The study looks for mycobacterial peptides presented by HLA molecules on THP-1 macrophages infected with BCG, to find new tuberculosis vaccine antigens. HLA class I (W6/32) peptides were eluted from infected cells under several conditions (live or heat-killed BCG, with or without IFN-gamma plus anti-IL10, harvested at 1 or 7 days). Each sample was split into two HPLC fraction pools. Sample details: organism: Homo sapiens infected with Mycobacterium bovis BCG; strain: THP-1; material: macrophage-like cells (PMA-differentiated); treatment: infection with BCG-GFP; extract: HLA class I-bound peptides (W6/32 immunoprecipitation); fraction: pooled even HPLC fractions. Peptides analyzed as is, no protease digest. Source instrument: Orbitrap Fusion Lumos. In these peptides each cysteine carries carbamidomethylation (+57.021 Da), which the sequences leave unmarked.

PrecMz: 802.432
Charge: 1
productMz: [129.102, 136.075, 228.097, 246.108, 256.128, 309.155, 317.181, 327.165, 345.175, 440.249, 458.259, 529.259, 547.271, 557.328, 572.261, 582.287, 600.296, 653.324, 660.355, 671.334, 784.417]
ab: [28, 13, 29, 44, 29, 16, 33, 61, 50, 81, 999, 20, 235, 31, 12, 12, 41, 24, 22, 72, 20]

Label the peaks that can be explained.
y5 458.259
y6 557.328
b3 246.108
b4 345.175
b7 600.296
b8 671.334
y5-H2O 440.249
b4-H2O 327.165
b7-H2O 582.287
b8-H2O 653.324
a4 317.181
precursor-H2O 784.417
PGT internal 256.128

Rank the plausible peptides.
1) SSAVPGTAL (very strong)

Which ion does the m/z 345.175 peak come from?
The signal at m/z 345.175 is annotated b4: the first 4 residues (SSAV), charge 1+.

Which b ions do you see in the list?
b3, b4, b7 and b8.

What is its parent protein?
Helicase ARIP4 (RAD54L2, Q9Y4B4, Homo sapiens), residues 1212 to 1220.

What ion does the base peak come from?
m/z 458.259 = y5; the last 5 residues (PGTAL), charge 1+.